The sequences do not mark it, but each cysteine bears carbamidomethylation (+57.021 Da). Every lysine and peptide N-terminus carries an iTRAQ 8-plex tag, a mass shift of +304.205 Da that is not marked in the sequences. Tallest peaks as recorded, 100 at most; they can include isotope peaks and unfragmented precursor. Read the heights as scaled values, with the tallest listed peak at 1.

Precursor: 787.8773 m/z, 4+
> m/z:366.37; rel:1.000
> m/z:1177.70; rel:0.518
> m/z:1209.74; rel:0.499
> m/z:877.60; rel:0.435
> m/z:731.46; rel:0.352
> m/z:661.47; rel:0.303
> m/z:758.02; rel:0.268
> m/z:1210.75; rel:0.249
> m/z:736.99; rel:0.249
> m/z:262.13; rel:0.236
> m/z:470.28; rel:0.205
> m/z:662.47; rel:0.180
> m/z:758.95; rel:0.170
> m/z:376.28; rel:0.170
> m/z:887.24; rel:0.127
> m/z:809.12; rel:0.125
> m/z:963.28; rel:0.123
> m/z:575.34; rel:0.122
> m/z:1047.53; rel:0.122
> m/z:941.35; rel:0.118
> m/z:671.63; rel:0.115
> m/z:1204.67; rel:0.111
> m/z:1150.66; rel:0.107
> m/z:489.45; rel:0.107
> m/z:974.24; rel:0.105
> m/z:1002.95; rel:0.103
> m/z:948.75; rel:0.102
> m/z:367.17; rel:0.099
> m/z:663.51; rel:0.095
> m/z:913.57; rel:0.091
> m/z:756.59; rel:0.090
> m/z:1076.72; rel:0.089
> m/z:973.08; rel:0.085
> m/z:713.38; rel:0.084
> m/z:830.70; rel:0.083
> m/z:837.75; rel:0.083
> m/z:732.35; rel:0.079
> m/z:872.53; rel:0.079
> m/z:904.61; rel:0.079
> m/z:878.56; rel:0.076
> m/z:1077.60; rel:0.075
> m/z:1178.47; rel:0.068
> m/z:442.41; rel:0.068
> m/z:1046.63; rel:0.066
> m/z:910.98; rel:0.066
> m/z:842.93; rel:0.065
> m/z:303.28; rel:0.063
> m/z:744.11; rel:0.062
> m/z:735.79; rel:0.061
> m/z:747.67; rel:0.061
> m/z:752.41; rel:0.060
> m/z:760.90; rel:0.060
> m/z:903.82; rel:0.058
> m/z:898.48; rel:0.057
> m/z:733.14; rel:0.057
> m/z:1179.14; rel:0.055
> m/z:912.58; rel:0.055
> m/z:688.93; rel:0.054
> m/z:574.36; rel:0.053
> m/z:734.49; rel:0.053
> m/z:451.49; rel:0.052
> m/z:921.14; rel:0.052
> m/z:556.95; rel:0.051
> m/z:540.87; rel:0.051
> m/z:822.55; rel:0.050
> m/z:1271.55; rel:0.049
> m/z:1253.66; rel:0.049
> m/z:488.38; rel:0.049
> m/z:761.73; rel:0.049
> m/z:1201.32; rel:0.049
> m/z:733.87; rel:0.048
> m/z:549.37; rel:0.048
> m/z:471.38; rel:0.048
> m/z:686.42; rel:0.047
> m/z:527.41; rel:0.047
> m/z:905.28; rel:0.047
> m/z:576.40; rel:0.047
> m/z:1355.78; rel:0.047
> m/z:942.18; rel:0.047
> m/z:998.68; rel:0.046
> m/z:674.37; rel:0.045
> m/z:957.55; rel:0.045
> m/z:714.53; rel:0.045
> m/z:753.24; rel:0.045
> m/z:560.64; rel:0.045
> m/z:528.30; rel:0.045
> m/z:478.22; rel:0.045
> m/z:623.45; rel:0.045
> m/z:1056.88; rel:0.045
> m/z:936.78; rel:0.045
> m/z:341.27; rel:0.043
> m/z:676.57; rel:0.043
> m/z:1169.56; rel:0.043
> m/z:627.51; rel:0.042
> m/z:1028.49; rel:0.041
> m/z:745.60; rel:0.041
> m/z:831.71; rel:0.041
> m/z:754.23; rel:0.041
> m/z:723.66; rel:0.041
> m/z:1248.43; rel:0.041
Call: ALGDTDAQQHM[Oxidation]QGVQETATDPRSESR
ID confidence: 99%
Mods: oxidation on M11
Formula: C119[13C]7H206N41[15N]O50S
Explained intensity: 45%
Bonds covered: 13 of 25
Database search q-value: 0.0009
Neutral mass: 3147.480 Da
Order taken from the database: G3-D4, T5-D6, A7-Q8, M11-Q12, Q15-D20, P21-R22, S23-E24, S25-R26
Assigned peaks: 262.13: y2 | 366.37: y6++ | 376.28: b1 | 478.22: y4 | 489.45: b2 | 661.47: b4 | 671.63: b10++ | 713.38: y6-H2O | 714.53: y6-H2O isotope | 731.46: y6 | 732.35: y6 isotope | 758.02: y14-H2O++ or y20+++ | 809.12: b12++ | 837.75: b13++ | 877.60: b6 | 878.56: b6 isotope | 887.24: b14++ | 904.61: y16++ | 963.28: b24+++ | 973.08: y17++ | 1076.72: b8 | 1077.60: b8 isotope | 1204.67: b9 | 1209.74: b20++

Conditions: Material from Rattus rattus was analysed. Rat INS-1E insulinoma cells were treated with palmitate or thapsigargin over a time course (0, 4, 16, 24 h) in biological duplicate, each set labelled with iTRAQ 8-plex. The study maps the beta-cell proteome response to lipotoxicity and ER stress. Sample conditions: material: INS-1E insulinoma cells; strain: INS-1E. Digest: trypsin. Fragmentation by CID; spectra measured on LTQ Orbitrap Velos. MS2 resolution: low (0.5 m/z tolerance).